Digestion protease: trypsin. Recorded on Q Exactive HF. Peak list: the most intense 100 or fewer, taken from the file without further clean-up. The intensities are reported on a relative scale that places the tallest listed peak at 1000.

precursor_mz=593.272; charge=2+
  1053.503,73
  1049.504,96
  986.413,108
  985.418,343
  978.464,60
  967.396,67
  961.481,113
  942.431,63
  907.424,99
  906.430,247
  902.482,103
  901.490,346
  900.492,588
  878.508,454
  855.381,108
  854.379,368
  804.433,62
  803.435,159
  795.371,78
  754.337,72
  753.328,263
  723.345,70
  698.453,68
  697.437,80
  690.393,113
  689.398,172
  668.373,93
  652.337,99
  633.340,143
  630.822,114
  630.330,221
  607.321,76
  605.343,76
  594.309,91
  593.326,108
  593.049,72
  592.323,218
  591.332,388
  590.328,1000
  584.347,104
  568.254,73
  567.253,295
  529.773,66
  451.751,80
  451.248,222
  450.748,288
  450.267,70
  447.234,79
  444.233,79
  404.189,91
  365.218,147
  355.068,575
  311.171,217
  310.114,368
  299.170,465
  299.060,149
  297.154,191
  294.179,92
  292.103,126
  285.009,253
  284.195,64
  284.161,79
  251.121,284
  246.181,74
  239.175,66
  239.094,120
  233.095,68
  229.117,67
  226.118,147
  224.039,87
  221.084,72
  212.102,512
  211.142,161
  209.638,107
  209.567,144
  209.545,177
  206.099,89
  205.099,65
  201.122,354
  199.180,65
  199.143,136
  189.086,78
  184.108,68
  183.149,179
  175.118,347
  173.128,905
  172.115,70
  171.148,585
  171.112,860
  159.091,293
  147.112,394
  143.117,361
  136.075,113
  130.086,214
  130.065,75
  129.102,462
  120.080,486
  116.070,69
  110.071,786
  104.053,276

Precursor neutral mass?
1184.529 Da, found by subtracting 1.00728 from the m/z and multiplying the difference by 2.

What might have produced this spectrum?
SIMTWYNDR
Posterior probability: 99%

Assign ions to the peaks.
M immonium 104.053, Y immonium 136.075, W immonium 159.091, a2 173.128, y1 175.118, b2 201.122, y3 404.189, y4 567.253, y4 13C 568.254, y5 753.328, y5 13C 754.337, y6 854.379, y6 13C 855.381, y7-H2O 967.396, y7 985.418, y7 13C 986.413

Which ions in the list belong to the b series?
b2.

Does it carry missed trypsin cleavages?
Missed sites: 0.

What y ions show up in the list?
y1, y3, y4, y5, y6 and y7.

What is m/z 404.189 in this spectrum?
The peak at m/z 404.189 is assigned to y3, which represents the last 3 residues (NDR), charge 1+.